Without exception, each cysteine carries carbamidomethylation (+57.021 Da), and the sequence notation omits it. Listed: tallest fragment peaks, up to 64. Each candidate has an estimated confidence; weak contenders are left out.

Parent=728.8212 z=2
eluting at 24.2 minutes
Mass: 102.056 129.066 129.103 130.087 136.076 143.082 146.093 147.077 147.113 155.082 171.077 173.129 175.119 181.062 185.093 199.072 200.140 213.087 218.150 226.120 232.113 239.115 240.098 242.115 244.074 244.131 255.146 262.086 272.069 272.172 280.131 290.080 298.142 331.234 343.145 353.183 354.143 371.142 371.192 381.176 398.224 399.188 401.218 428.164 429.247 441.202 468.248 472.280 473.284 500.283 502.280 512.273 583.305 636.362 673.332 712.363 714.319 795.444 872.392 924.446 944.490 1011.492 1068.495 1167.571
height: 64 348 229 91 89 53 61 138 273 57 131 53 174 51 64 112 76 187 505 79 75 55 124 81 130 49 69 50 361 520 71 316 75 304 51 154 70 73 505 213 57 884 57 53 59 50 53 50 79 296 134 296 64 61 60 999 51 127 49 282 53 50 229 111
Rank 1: ECVGSPDPDVEPR (prob. 99%)
Mods: only the fixed ones
Chemical formula: C59H93N17O24S
Precursor error: -1.5 ppm
Matched intensity: 38%
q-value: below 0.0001
Protein: GRIP1 associated protein 1 (GRIPAP1, A0ABI7W379)
Protein positions: 826-838
Taxon: Felis catus
Peak labels: 712.363 -> y6, 272.172 -> y2, 272.069 -> b2-H2O, 290.080 -> b2, 500.283 -> y4, 924.446 -> y8, 1068.495 -> y10, 175.119 -> y1, 1167.571 -> y11, 242.115 -> int(GSP), 226.120 -> int(VGS-H2O), 371.142 -> b3-H2O, 255.146 -> y2-NH3, 102.056 -> a1, 401.218 -> y3, 428.164 -> b4-H2O, 441.202 -> int(PDVE), 262.086 -> a2, 244.131 -> int(VGS)

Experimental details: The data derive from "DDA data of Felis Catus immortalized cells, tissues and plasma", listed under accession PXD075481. The sample material stems from Felis catus. Sample details: material: brain tissue; health: healthy. Peptides were produced with trypsin as the protease. Which instrument and fragmentation? Q Exactive HF and HCD.